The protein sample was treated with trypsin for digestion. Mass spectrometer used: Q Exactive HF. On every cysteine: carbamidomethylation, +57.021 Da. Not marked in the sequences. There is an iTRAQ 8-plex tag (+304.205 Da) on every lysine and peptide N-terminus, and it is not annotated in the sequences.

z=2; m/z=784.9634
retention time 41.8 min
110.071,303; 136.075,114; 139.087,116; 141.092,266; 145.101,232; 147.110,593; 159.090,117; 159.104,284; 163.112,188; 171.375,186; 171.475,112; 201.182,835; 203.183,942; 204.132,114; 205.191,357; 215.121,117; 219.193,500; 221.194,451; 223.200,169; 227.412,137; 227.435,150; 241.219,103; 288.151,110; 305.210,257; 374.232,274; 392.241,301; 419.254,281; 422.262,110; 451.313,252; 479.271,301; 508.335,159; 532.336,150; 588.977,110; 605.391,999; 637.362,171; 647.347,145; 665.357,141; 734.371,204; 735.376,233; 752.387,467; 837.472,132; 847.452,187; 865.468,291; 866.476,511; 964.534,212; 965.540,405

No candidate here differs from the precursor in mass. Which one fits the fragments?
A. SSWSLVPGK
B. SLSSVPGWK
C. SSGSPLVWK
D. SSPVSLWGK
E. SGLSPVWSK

The answer is SSWSLVPGK, option A.

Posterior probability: 0.99
Annotated peaks: 451.313 y1 +K | 508.335 y2 +G | 605.391 y3 +P | 392.241 b1 +S | 479.271 b2 +S | 665.357 b3 +W | 752.387 b4 +S | 865.468 b5 +L | 964.534 b6 +V | 647.347 b3-H2O | 734.371 b4-H2O | 847.452 b5-H2O | 637.362 a3 | 837.472 a5 | 159.090 immonium W | 305.210 cleaved tag